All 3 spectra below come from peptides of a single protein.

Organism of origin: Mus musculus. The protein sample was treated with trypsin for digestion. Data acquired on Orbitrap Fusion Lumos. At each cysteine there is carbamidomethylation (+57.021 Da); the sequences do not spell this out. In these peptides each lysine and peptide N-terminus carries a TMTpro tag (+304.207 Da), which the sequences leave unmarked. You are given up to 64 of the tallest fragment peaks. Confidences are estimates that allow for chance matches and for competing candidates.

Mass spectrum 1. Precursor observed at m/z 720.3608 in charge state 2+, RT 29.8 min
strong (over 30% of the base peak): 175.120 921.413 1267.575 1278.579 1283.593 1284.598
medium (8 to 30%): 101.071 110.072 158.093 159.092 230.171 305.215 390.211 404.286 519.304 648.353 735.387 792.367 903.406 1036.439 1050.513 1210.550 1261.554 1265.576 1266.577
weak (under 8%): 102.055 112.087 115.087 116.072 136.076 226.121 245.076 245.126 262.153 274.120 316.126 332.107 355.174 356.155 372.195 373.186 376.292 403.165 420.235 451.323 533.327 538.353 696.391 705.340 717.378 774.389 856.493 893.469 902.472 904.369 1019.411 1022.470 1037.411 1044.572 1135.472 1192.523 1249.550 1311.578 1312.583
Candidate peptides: {"VDESWEQSR": "99%"}
Assignments: 175.120 y(1), 262.153 y(2), 390.211 y(3), 705.340 y(5), 792.367 y(6), 921.413 y(7), 1036.439 y(8), 404.286 b(1), 648.353 b(3), 735.387 b(4), 1050.513 b(6), 158.093 y(1)-NH3, 245.126 y(2)-NH3, 373.186 y(3)-NH3, 903.406 y(7)-H2O, 1019.411 y(8)-NH3, 717.378 b(4)-H2O, 376.292 a(1), 245.076 int DE, 274.120 int SW, 403.165 int ESW, 101.071 immonium Q, 102.055 immonium E, 112.087 immonium R-NH3, 159.092 immonium W, 305.215 cleaved tag

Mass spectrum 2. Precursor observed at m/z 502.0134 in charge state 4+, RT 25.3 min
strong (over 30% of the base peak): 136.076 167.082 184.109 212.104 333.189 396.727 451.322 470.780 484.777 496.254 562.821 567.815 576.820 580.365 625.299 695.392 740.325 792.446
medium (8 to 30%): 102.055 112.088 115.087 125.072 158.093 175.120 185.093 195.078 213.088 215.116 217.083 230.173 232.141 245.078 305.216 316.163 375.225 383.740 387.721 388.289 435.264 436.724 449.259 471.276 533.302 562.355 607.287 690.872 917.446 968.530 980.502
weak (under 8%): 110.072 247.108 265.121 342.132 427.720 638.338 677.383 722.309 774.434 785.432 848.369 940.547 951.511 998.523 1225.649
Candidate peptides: {"HRPAMAPSIDEYTGR": "99%"}
Assignments: 175.120 y(1), 232.141 y(2), 333.189 y(3), 496.254 y(4), 625.299 y(5), 740.325 y(6), 383.740 b(4)^2+, 449.259 b(5)^2+, 484.777 b(6)^2+, 533.302 b(7)^2+, 576.820 b(8)^2+, 690.872 b(10)^2+, 158.093 y(1)-NH3, 215.116 y(2)-NH3, 316.163 y(3)-NH3, 607.287 y(5)-H2O, 722.309 y(6)-H2O, 580.365 b(2)-H2O, 375.225 b(4)-NH3^2+, 951.511 b(6)-NH3, 567.815 b(8)-H2O^2+, 167.082 int PS-H2O, 185.093 int PS, 217.083 int DE-CO, 245.078 int DE, 247.108 int YT-H2O, 265.121 int YT, 102.055 immonium E, 110.072 immonium H, 112.088 immonium R-NH3, 136.076 immonium Y, 305.216 cleaved tag

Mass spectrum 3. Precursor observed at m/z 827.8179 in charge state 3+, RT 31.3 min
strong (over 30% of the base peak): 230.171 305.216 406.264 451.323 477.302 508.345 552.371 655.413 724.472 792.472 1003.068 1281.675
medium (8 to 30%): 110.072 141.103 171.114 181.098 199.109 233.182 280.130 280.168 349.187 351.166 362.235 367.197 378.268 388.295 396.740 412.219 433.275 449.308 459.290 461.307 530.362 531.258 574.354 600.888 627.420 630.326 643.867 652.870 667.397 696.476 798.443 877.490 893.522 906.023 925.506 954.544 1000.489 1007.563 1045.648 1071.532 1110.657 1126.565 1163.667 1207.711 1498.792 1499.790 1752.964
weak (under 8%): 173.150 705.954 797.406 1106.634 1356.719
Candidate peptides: {"TAPPPKPLASDMDTK": "99%"}
Assignments: 451.323 y(1), 552.371 y(2), 667.397 y(3), 798.443 y(4), 1000.489 y(6), 1071.532 y(7), 1281.675 y(9), 906.023 y(11)^2+, 954.544 y(12)^2+, 1003.068 y(13)^2+, 406.264 b(1), 477.302 b(2), 574.354 b(3), 600.888 b(6)^2+, 705.954 b(8)^2+, 459.290 b(2)-H2O, 1007.563 b(14)-NH3^2+, 378.268 a(1), 449.308 a(2), 530.362 int PK, 627.420 int PPK, 724.472 int PPPK, 305.216 cleaved tag

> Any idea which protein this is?
RIMS-binding protein 2 (Rimbp2, Q80U40).

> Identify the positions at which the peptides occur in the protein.
TAPPPKPLASDMDTK (609-623), VDESWEQSR (633-641), HRPAMAPSIDEYTGR (834-848).

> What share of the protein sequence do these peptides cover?
Covered residues: 39/1072 (4%).